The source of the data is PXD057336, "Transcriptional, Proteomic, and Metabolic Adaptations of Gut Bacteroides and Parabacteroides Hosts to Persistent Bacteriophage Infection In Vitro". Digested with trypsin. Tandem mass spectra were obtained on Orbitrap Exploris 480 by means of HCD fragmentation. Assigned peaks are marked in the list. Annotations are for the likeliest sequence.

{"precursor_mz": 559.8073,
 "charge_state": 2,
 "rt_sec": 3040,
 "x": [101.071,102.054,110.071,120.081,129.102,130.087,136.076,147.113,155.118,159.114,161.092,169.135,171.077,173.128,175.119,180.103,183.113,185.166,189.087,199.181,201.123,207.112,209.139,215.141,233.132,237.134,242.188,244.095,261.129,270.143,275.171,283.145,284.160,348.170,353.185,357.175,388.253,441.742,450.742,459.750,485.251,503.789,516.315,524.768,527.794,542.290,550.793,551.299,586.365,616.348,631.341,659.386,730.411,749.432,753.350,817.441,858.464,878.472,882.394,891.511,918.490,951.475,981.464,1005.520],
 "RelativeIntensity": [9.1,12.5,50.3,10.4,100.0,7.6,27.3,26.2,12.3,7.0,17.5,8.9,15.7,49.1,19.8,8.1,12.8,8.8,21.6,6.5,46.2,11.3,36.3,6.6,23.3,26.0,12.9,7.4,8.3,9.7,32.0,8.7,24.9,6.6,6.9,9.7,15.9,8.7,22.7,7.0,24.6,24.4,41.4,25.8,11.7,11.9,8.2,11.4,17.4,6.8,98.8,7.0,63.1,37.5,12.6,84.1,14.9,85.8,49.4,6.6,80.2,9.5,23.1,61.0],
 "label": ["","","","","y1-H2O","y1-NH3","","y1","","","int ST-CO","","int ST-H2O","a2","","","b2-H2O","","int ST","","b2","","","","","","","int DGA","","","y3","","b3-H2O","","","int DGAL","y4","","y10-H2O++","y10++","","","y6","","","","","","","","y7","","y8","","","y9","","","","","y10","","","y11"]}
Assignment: LSTSVDGALGAK
P(correct): 0.99
Precursor error: +1.9 ppm; Explained intensity: 53%; Backbone bonds with an ion: 9 of 11; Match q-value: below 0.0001; Source protein: Uncharacterized protein (DWX27_04365, A0A412PGV5); Protein positions: 114-125; Species: Bacteroides intestinalis; Precursor neutral mass: 1117.600 Da